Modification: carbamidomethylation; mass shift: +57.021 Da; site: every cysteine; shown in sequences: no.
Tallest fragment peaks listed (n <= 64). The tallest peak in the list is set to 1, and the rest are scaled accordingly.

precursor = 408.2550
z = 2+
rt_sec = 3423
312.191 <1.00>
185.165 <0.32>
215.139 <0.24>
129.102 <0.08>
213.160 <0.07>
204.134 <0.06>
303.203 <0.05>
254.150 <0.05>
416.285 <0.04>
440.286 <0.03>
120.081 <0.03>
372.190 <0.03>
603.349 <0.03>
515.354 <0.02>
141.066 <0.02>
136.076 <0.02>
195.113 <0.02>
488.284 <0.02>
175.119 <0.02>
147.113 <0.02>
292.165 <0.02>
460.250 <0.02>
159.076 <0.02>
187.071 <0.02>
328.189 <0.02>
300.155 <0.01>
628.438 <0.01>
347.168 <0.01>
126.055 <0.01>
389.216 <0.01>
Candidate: LVYKPPV 0.85; else none of these 0.15
Modified residues: none
Bond coverage: 4 of 6
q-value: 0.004
Observed mass: 814.495 Da
Order taken from the database: L1-V2, P6-V7
Identified fragments:
mz,ion
136.08,immonium Y
185.17,a2
195.11,PP internal
213.16,b2
215.14,y2
292.17,YK internal
312.19,y3
389.22,YKP internal
440.29,y4
488.28,VYKP internal
603.35,y5

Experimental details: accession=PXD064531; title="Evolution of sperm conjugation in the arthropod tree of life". Experimental condition: organism: Cuerna striata; material: spermatostyles (pooled from several males); extract: SDS-PAGE gel slice, in-gel tryptic digest; fraction: gel slice 2. Protease: trypsin. Instrument: Orbitrap Fusion Lumos.